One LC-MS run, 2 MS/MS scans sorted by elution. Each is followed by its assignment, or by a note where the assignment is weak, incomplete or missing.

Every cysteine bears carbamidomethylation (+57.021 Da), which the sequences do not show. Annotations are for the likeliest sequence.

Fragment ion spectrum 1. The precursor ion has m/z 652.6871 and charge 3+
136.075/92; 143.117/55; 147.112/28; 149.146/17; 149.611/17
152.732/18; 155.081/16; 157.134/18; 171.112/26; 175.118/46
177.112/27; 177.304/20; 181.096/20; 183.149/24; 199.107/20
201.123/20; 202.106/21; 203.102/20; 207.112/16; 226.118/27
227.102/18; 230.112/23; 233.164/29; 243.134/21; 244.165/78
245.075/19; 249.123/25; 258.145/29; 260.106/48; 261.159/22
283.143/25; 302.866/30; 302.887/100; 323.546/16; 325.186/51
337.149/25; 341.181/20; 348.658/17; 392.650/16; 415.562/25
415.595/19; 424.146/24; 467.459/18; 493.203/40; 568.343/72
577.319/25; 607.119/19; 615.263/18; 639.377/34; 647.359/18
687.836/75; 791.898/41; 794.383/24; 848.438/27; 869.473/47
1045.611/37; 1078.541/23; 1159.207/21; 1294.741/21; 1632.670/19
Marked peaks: nothing assigned
Likeliest peptide: no reliable match

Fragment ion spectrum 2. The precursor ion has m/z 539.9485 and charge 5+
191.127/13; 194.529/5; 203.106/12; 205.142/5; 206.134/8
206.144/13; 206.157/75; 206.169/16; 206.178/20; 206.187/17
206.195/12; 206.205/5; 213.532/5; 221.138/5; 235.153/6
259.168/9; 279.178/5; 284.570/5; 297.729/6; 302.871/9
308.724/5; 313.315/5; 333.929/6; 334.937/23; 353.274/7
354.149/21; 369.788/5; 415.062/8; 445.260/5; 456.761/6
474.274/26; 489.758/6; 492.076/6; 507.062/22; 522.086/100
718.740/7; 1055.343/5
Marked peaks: nothing assigned
Likeliest peptide: no reliable match

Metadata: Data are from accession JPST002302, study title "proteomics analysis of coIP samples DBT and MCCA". Organism: Mus musculus. Sample conditions: treatment: anti-MCCA antibody pull-down. The protease used was trypsin. The instrument was Q Exactive, and the fragmentation method was HCD.